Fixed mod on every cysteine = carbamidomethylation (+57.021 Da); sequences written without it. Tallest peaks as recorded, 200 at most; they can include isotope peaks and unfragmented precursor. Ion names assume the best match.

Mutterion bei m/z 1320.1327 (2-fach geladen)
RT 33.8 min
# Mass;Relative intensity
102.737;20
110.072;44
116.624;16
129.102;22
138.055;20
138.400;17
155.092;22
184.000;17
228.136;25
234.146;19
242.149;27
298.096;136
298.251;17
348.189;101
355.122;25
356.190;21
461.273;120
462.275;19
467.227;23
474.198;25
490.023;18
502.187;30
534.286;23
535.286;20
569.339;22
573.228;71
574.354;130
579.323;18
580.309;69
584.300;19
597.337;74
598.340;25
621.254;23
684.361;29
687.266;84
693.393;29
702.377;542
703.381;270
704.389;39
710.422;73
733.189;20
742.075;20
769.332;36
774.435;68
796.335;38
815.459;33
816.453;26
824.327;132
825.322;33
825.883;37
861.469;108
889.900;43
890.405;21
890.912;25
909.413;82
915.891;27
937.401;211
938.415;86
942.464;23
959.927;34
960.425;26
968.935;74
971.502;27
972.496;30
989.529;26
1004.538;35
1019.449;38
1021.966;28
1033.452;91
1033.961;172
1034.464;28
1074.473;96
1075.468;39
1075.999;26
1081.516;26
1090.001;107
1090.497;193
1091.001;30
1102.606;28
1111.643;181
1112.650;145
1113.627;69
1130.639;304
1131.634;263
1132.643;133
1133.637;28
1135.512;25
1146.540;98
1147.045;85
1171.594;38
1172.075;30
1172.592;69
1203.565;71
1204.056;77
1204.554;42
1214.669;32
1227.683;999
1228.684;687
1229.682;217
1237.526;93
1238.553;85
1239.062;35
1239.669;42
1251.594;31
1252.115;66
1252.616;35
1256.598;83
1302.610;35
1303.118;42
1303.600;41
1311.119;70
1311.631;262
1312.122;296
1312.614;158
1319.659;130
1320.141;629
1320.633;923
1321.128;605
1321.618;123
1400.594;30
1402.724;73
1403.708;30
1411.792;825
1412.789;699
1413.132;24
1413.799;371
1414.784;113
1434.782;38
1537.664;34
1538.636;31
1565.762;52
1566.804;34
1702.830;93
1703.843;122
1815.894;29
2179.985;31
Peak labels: 110.072: H immonium | 129.102: y1-H2O | 234.146: y2 | 298.096: b2 | 348.189: y3 | 355.122: b3 | 461.273: y4 | 462.275: y4 13C | 502.187: b4 | 573.228: b5 | 574.354: y5 | 687.266: b6 | 769.332: b12++ | 774.435: y7 | 796.335: a7 | 824.327: b7 | 825.883: b13++ | 861.469: y8 | 889.900: b14++ | 890.405: b14++ 13C | 890.912: b14++ 13C2 | 909.413: a8 | 937.401: b8 | 959.927: b16-H2O++ | 960.425: b16-H2O++ 13C | 968.935: b16++ | 971.502: y9-H2O | 972.496: y9-NH3 | 989.529: y9 | 1033.452: b17++ | 1033.961: b17++ 13C | 1034.464: b17++ 13C2 | 1074.473: b9 | 1075.468: b9 13C | 1090.001: b18++ | 1090.497: b18++ 13C | 1091.001: b18++ 13C2 | 1102.606: y10 | 1146.540: b19++ | 1147.045: b19++ 13C | 1171.594: y20++ | 1203.565: b20++ | 1204.056: b20++ 13C | 1204.554: b20++ 13C2 | 1237.526: b10 | 1238.553: b21-NH3++ | 1239.062: b21-NH3++ 13C | 1239.669: y11 | 1251.594: y21++ | 1311.119: p-H2O++ | 1311.631: p-NH3++ | 1312.122: p-NH3++ 13C | 1312.614: p-NH3++ 13C2 | 1320.141: p++ | 1320.633: p++ 13C | 1321.128: p++ 13C2 | 1400.594: b11 | 1402.724: y12 | 1537.664: b12 | 1702.830: y14 | 1703.843: y14 13C
Possible peptides: {"HCGFANHIHYYHLQSAELLNSK": "near certain, 99%"}
Elemental formula: C118H171N35O33S
Theoretical neutral mass: 2638.2499 Da
Precursor mass error: +0.3 ppm
Cleavages seen: 20 of 21
Protein match: BAR/IMD domain-containing adapter protein 2-like 1 (BAIAP2L1, Q9UHR4)
Position in protein: 200-221
Species: Homo sapiens
Measured neutral mass: 2638.251 Da
Order not shown by the fragments: S21-K22

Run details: This one is from Homo sapiens. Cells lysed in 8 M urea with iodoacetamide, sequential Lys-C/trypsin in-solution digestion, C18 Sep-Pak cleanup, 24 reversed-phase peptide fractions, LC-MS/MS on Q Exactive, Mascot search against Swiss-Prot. Conditions of this sample: run type: fraction series; strain: MHCC97H; material: cells; health: hepatocellular carcinoma; method: Q Exactive, data-dependent LC-MS/MS. Fragmentation was carried out by HCD.